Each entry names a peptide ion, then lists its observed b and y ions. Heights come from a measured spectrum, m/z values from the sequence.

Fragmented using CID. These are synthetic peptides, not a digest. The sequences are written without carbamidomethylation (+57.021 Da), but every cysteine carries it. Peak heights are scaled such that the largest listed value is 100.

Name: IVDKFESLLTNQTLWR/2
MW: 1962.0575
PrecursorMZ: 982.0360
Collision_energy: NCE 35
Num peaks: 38
328.187 1 b3
361.198 12 y2
456.282 8 b4
466.758 3 b8(2+)
474.282 4 y3
516.285 7 y8(2+)
523.300 5 b9(2+)
572.827 6 y9(2+)
573.824 1 b10(2+)
575.330 13 y4
603.350 11 b5
616.343 4 y10(2+)
694.875 12 b12(2+)
703.389 18 y5
732.393 19 b6
745.398 9 b13(2+)
754.399 14 y12(2+)
801.940 16 b14(2+)
817.432 44 y6
818.446 50 y13(2+)
819.425 20 b7
875.960 32 y14(2+)
918.479 100 y7
925.494 37 y15(2+)
932.509 50 b8
1031.563 56 y8
1045.593 43 b9
1144.647 23 y9
1146.641 5 b10
1231.679 54 y10
1260.683 20 b11
1360.722 45 y11
1388.742 13 b12
1489.790 11 b13
1507.790 42 y12
1602.874 2 b14
1750.912 2 y14
1788.953 11 b15

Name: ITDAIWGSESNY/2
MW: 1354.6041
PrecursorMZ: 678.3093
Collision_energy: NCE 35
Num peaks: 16
296.124 3 y2
330.166 24 b3
383.156 2 y3
401.203 2 b4
512.199 4 y4
514.287 17 b5
656.252 100 y6
700.366 1 b6
757.388 1 b7
842.332 1 y7
844.420 3 b8
955.416 3 y8
973.463 4 b9
1026.453 16 y9
1060.495 3 b10
1174.537 21 b11

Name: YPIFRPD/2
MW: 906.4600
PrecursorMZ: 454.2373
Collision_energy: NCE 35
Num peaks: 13
231.098 2 y2
261.123 14 b2
324.179 10 y5(2+)
339.192 1 b5(2+)
372.706 100 y6(2+)
374.207 9 b3
387.199 6 y3
521.276 1 b4
534.267 30 y4
647.351 47 y5
677.377 3 b5
744.404 9 y6
774.430 1 b6

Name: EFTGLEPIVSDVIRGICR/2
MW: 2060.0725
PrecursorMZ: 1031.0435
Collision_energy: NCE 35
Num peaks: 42
335.150 1 y2
378.166 1 b3
435.187 1 b4
448.234 1 y3
505.255 11 y4
538.287 1 y9(2+)
548.271 2 b5
587.822 1 y10(2+)
644.364 3 y11(2+)
661.356 1 y5
677.314 3 b6
692.890 100 y12(2+)
757.411 6 y13(2+)
774.367 2 b7
774.440 2 y6
807.430 1 b15(2+)
813.953 7 y14(2+)
842.464 9 y15(2+)
863.972 1 b16(2+)
873.509 44 y7
887.451 4 b8
943.988 1 b17(2+)
966.522 27 y17(2+)
986.519 6 b9
988.536 7 y8
1073.551 1 b10
1075.568 5 y9
1174.636 2 y10
1188.578 4 b11
1287.647 2 b12
1287.720 2 y11
1384.773 7 y12
1400.731 1 b13
1513.816 1 y13
1556.832 6 b14
1613.853 1 b15
1626.900 1 y14
1683.921 1 y15
1726.937 2 b16
1784.969 1 y16
1886.968 4 b17
1932.037 1 y17

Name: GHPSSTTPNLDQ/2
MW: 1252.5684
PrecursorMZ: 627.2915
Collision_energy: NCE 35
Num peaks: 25
195.088 2 b2
262.103 21 y2
284.130 1 b6(2+)
292.140 1 b3
375.187 5 y3
379.172 2 b4
383.180 1 b8(2+)
440.201 10 b9(2+)
466.204 2 b5
489.230 2 y4
496.743 7 b10(2+)
554.257 22 b11(2+)
567.252 8 b6
586.283 100 y5
598.781 1 y11(2+)
668.300 74 b7
687.331 12 y6
765.353 1 b8
788.378 2 y7
875.411 2 y8
879.396 13 b9
962.443 1 y9
992.480 56 b10
1059.495 6 y10
1107.506 44 b11

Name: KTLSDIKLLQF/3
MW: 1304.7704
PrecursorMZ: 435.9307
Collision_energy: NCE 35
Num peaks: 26
166.086 21 y1
230.150 1 b2
273.150 1 b5(2+)
294.145 3 y2
324.708 1 y5(2+)
329.692 5 b6(2+)
343.234 1 b3
381.250 9 y6(2+)
393.740 3 b7(2+)
407.229 1 y3
430.266 1 b4
450.282 4 b8(2+)
506.824 23 b9(2+)
520.313 2 y4
538.821 1 y9(2+)
545.293 7 b5
570.853 100 b10(2+)
589.345 1 y10(2+)
648.408 2 y5
658.377 6 b6
761.492 1 y6
786.472 1 b7
876.519 1 y7
899.556 1 b8
963.551 1 y8
1012.640 1 b9

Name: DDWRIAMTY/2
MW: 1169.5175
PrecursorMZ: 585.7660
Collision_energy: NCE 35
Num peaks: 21
182.081 22 y1
231.061 1 b2
283.129 27 y2
287.124 1 b4(2+)
379.185 1 b6(2+)
414.169 19 y3
417.140 2 b3
444.705 3 b7(2+)
470.739 10 y7(2+)
485.206 14 y4
495.229 100 b8(2+)
528.253 4 y8(2+)
573.242 8 b4
598.291 4 y5
686.326 9 b5
754.392 3 y6
757.363 34 b6
888.403 47 b7
940.471 3 y7
989.451 58 b8
1055.498 1 y8

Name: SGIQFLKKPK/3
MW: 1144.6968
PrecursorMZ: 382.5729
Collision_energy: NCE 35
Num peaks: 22
145.061 16 b2
147.113 1 y1
244.166 1 y2
250.681 1 y4(2+)
258.145 5 b3
307.223 1 y5(2+)
372.261 11 y3
380.758 1 y6(2+)
386.203 1 b4
444.787 45 y7(2+)
451.777 1 b8(2+)
500.303 6 b9(2+)
500.355 6 y4
501.329 100 y8(2+)
529.840 77 y9(2+)
533.272 2 b5
613.440 1 y5
646.356 1 b6
760.508 2 y6
774.451 1 b7
888.567 1 y7
902.546 1 b8

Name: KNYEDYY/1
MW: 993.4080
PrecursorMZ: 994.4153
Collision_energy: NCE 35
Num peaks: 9
345.145 2 y2
406.208 8 b3
460.171 1 y3
535.251 16 b4
589.214 2 y4
650.278 80 b5
752.277 7 y5
813.341 100 b6
866.320 6 y6

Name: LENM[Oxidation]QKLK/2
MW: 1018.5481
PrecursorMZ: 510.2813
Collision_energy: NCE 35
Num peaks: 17
147.113 11 y1
243.134 19 b2
260.197 17 y2
357.177 18 b3
380.687 14 b6(2+)
388.292 17 y3
389.218 71 y6(2+)
437.229 11 b7(2+)
453.739 56 y7(2+)
504.212 100 b4
516.350 9 y4
632.271 18 b5
663.386 16 y5
760.366 21 b6
777.429 42 y6
873.450 40 b7
906.471 3 y7

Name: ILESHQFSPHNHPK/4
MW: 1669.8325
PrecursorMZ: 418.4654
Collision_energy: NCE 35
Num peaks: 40
147.113 1 y1
191.116 1 y3(2+)
211.447 1 y5(3+)
227.175 7 b2
244.166 4 y2
248.137 1 y4(2+)
290.658 1 b5(2+)
316.667 1 y5(2+)
321.831 1 y8(3+)
356.218 1 b3
364.518 1 y9(3+)
365.193 2 y6(2+)
381.224 1 y3
392.865 1 b10(3+)
408.709 1 y7(2+)
410.204 6 y10(3+)
439.215 8 y11(3+)
443.250 1 b4
471.738 2 b8(2+)
476.565 75 b12(3+)
482.229 83 y12(3+)
482.243 83 y8(2+)
495.267 1 y4
508.916 1 b13(3+)
519.923 100 y13(3+)
520.264 100 b9(2+)
546.273 3 y9(2+)
580.309 1 b5
588.793 1 b10(2+)
614.802 1 y10(2+)
632.326 1 y5
645.815 1 b11(2+)
658.318 5 y11(2+)
708.367 1 b6
714.344 1 b12(2+)
722.839 1 y12(2+)
729.379 1 y6
816.411 1 y7
942.468 1 b8
963.480 1 y8

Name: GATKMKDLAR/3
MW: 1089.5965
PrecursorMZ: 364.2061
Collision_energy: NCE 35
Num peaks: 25
129.066 9 b2
175.119 8 y1
180.124 1 y3(2+)
230.114 3 b3
237.637 2 y4(2+)
245.128 1 b5(2+)
246.156 8 y2
301.685 2 y5(2+)
309.176 1 b6(2+)
358.208 100 b4
359.240 6 y3
367.205 1 y6(2+)
423.231 4 b8(2+)
431.252 8 y7(2+)
458.750 17 b9(2+)
474.267 15 y4
481.776 78 y8(2+)
489.249 11 b5
517.295 2 y9(2+)
602.362 1 y5
617.344 2 b6
732.371 1 b7
733.403 1 y6
845.455 1 b8
861.497 1 y7

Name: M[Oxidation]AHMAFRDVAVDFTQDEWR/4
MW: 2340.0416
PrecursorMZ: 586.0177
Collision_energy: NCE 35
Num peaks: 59
175.119 3 y1
181.103 1 y2(2+)
219.080 4 b2
244.093 4 b4(2+)
303.138 4 y4(2+)
326.142 6 b8(3+)
353.146 3 b6(2+)
356.139 5 b3
359.165 4 b9(3+)
361.198 24 y2
367.167 18 y5(2+)
382.844 2 b10(3+)
415.867 5 b11(3+)
417.691 26 y6(2+)
431.197 4 b7(2+)
454.209 15 b12(3+)
487.179 8 b4
488.710 2 b8(2+)
490.241 16 y3
491.225 17 y7(2+)
503.232 17 b13(3+)
536.915 87 b14(3+)
538.244 19 b9(2+)
546.262 7 y13(3+)
548.738 18 y8(2+)
558.216 100 b5
573.763 66 b10(2+)
579.601 49 b15(3+)
595.285 5 y14(3+)
598.273 5 y9(2+)
605.268 53 y4
617.943 21 b16(3+)
618.964 5 y15(3+)
623.297 26 b11(2+)
660.957 12 b17(3+)
662.644 12 y16(3+)
680.810 81 b12(2+)
683.325 7 y11(2+)
705.285 5 b6
722.984 10 b18(3+)
733.326 41 y5
740.839 11 y12(2+)
754.345 58 b13(2+)
804.869 15 b14(2+)
834.374 12 y6
861.386 1 b7
868.898 26 b15(2+)
892.424 1 y14(2+)
926.411 4 b16(2+)
976.413 7 b8
981.442 1 y7
990.933 2 b17(2+)
993.462 2 y16(2+)
1075.481 1 b9
1083.972 1 b18(2+)
1096.469 1 y8
1097.510 1 y18(2+)
1146.518 1 b10
1195.538 1 y9

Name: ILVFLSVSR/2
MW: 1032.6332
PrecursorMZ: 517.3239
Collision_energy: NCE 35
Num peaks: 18
175.119 4 y1
227.175 44 b2
262.151 9 y2
281.171 5 y5(2+)
326.244 20 b3
361.219 13 y3
404.240 8 y7(2+)
448.251 37 y4
460.782 3 y8(2+)
473.312 16 b4
561.336 21 y5
586.396 22 b5
673.428 5 b6
708.404 58 y6
772.497 6 b7
807.472 100 y7
859.529 3 b8
920.556 4 y8